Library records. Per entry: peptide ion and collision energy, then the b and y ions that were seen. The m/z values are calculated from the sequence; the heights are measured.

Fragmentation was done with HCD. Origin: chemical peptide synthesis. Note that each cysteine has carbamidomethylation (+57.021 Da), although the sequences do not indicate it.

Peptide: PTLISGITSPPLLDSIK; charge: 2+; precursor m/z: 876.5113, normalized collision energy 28
147.1128=8 [y1]
199.1077=19 [b2]
312.1918=79 [b3]
347.2289=7 [y3]
425.2758=44 [b4]
462.2558=11 [y4]
512.3079=25 [b5]
569.3293=30 [b6]
575.3399=9 [y5]
682.4134=33 [b7]
783.4611=16 [b8]
785.4767=9 [y7]
870.4931=16 [b9]
882.5295=100 [y8]
969.5615=53 [y9]
1070.6093=89 [y10]
1183.6932=16 [y11]
1240.7147=47 [y12]
1327.7467=85 [y13]
1440.8308=23 [y14]
1553.9149=4 [y15]

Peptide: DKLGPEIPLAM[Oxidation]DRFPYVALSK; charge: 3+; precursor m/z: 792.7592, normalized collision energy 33
147.1128=29 [y1]
234.1448=80 [y2]
244.1292=100 [b2]
347.2289=32 [y3]
357.2133=85 [b3]
414.2347=38 [b4]
418.2660=33 [y4]
511.2875=4 [b5]
517.3344=11 [y5]
540.8137=5 [y9²⁺]
640.3301=9 [b6]
707.3634=4 [y12²⁺]
726.8794=2 [b13²⁺]
753.4141=17 [b7]
763.9054=2 [y13²⁺]
777.4505=9 [y7]
800.4136=8 [b14²⁺]
812.4318=69 [y14²⁺]
868.9738=18 [y15²⁺]
924.5189=5 [y8]
930.4717=12 [b16²⁺]
933.4951=5 [y16²⁺]
963.5510=3 [b9]
980.0059=10 [b17²⁺]
982.0215=27 [y17²⁺]
1010.5322=62 [y18²⁺]
1015.5244=11 [b18²⁺]
1067.0742=22 [y19²⁺]
1072.0664=2 [b19²⁺]
1080.6200=5 [y9]
1115.5825=2 [b20²⁺]
1195.6470=3 [y10]
1342.6824=2 [y11]
1413.7195=5 [y12]
1526.8036=2 [y13]
1623.8563=24 [y14]

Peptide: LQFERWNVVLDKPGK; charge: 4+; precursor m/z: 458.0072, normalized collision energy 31
147.1128=8 [y1]
151.0972=2 [y3²⁺]
204.1343=9 [y2]
215.1446=2 [y4²⁺]
242.1499=32 [b2]
272.6581=1 [y5²⁺]
301.1870=83 [y3]
329.2001=13 [y6²⁺]
378.7343=10 [y7²⁺]
389.2183=2 [b3]
428.2686=3 [y8²⁺]
429.2820=30 [y4]
430.7243=1 [b6²⁺]
437.9226=1 [y11³⁺]
480.9368=1 [y12³⁺]
487.7458=10 [b7²⁺]
518.2609=2 [b4]
529.9596=5 [y13³⁺]
537.2800=4 [b8²⁺]
544.3090=38 [y5]
561.6386=3 [b14³⁺]
572.6458=1 [y14³⁺]
586.8142=1 [b9²⁺]
656.3802=3 [y11²⁺]
657.3930=100 [y6]
674.3621=1 [b5]
720.9016=8 [y12²⁺]
756.4614=38 [y7]
794.4357=2 [y13²⁺]
855.5298=5 [y8]
860.4413=1 [b6]
969.5728=1 [y9]
974.4843=5 [b7]
1073.5527=2 [b8]

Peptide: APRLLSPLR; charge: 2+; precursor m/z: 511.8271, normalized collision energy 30
169.0972=4 [b2]
175.1190=100 [y1]
288.2030=3 [y2]
325.1983=14 [b3]
368.2292=31 [b7²⁺]
385.2558=9 [y3]
427.7822=22 [y7²⁺]
472.2878=12 [y4]
551.3664=10 [b5]
585.3719=19 [y5]
638.3984=33 [b6]
698.4559=38 [y6]
848.5353=58 [b8]

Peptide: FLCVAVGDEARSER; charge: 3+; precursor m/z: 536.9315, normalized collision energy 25
175.1190=1 [y1]
261.1598=11 [b2]
309.6695=1 [y5²⁺]
374.1908=2 [y6²⁺]
421.1904=9 [b3]
431.7043=1 [y7²⁺]
460.2150=7 [y8²⁺]
509.7492=9 [y9²⁺]
520.2588=1 [b4]
545.2678=30 [y10²⁺]
591.2960=1 [b5]
594.8020=30 [y11²⁺]
618.3318=1 [y5]
674.8173=100 [y12²⁺]
690.3643=1 [b6]
731.3594=7 [y13²⁺]
747.3744=1 [y6]

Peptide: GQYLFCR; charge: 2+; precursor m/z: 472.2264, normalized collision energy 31
175.1190=16 [y1]
186.0873=61 [b2]
335.1496=12 [y2]
349.1506=14 [b3]
379.6863=2 [y5²⁺]
462.2347=2 [b4]
482.2180=63 [y3]
595.3021=60 [y4]
758.3654=100 [y5]

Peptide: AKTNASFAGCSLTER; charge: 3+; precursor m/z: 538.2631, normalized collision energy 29
175.1190=14 [y1]
200.1394=8 [b2]
259.6503=2 [y4²⁺]
301.1870=1 [b3]
303.1663=3 [y5²⁺]
304.1616=8 [y2]
360.6874=4 [b7²⁺]
383.1816=17 [y6²⁺]
396.2060=5 [b8²⁺]
405.2092=57 [y3]
411.6924=3 [y7²⁺]
415.2299=4 [b4]
424.7167=4 [b9²⁺]
447.2109=5 [y8²⁺]
486.2671=9 [b5]
518.2933=41 [y4]
548.2480=2 [b11²⁺]
573.2991=19 [b6]
605.3253=100 [y5]
655.3139=1 [b13²⁺]
656.8011=2 [y12²⁺]
720.3675=36 [b7]
765.3560=33 [y6]
771.3725=1 [y14²⁺]
791.4046=13 [b8]
822.3774=70 [y7]
848.4261=13 [b9]
893.4146=22 [y8]
1008.4567=2 [b10]
1040.4829=3 [y9]
1095.4888=3 [b11]
1127.5150=1 [y10]

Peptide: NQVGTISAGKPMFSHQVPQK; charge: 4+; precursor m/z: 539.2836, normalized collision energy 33
147.1128=35 [y1]
243.1088=61 [b2]
275.1714=3 [y2]
342.1772=15 [b3]
368.7086=11 [y6²⁺]
372.2242=100 [y3]
471.2926=15 [y4]
485.5906=4 [y13³⁺]
485.7589=5 [y8²⁺]
500.2463=3 [b5]
514.6013=29 [y14³⁺]
551.2791=4 [y9²⁺]
552.2960=17 [y15³⁺]
599.3511=17 [y5]
599.8055=61 [y10²⁺]
604.9857=20 [y17³⁺]
638.0085=4 [y18³⁺]
663.8530=6 [y11²⁺]
692.3637=29 [y12²⁺]
727.8823=20 [y13²⁺]
736.4100=12 [y6]
771.3983=84 [y14²⁺]
771.3995=84 [b8]
823.4421=10 [y7]
827.9403=14 [y15²⁺]
828.4210=18 [b9]
970.5105=12 [y8]
1198.6038=44 [y10]

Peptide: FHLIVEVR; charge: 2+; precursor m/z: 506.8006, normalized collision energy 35
175.1190=44 [y1]
274.1874=31 [y2]
285.1346=100 [b2]
398.2187=30 [b3]
433.2664=10 [y7²⁺]
502.2984=24 [y4]
615.3824=35 [y5]
728.4665=45 [y6]

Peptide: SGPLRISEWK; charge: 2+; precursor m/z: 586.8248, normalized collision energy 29
145.0608=2 [b2]
147.1128=31 [y1]
242.1135=2 [b3]
333.1921=62 [y2]
462.2347=2 [y3]
511.2987=6 [b5]
513.7720=2 [b9²⁺]
514.7980=14 [y8²⁺]
543.3087=7 [y9²⁺]
549.2667=4 [y4]
624.3828=4 [b6]
662.3508=2 [y5]
711.4148=7 [b7]
818.4519=2 [y6]
840.4574=100 [b8]
1026.5367=36 [b9]

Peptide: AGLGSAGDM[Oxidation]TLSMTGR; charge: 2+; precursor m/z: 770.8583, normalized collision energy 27
129.0659=2 [b2]
175.1190=6 [y1]
232.1404=24 [y2]
242.1499=11 [b3]
299.1714=15 [b4]
333.1881=30 [y3]
386.2034=14 [b5]
457.2405=11 [b6]
464.2286=22 [y4]
514.2620=4 [b7]
542.7417=3 [y10²⁺]
551.2606=69 [y5]
578.2603=13 [y11²⁺]
621.7763=16 [y12²⁺]
629.2889=7 [b8]
650.2870=27 [y13²⁺]
664.3447=22 [y6]
706.8290=24 [y14²⁺]
735.3398=12 [y15²⁺]
765.3923=27 [y7]
776.3243=3 [b9]
877.3720=4 [b10]
912.4277=22 [y8]
990.4561=4 [b11]
1027.4547=22 [y9]
1077.4882=2 [b12]
1084.4762=100 [y10]
1155.5133=57 [y11]
1208.5286=2 [b13]
1242.5453=24 [y12]
1299.5668=26 [y13]
1309.5763=2 [b14]

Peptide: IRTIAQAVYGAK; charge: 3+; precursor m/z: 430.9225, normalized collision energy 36
147.1128=40 [y1]
218.1499=31 [y2]
219.6210=1 [y4²⁺]
270.1924=17 [b2]
275.1714=76 [y3]
278.1843=5 [b5²⁺]
342.2136=1 [b6²⁺]
371.2401=35 [b3]
438.2347=100 [y4]
484.3242=58 [b4]
537.3031=31 [y5]
537.3087=31 [b10²⁺]
555.3613=79 [b5]
608.3402=33 [y6]
683.4199=39 [b6]
736.3988=5 [y7]
754.4570=20 [b7]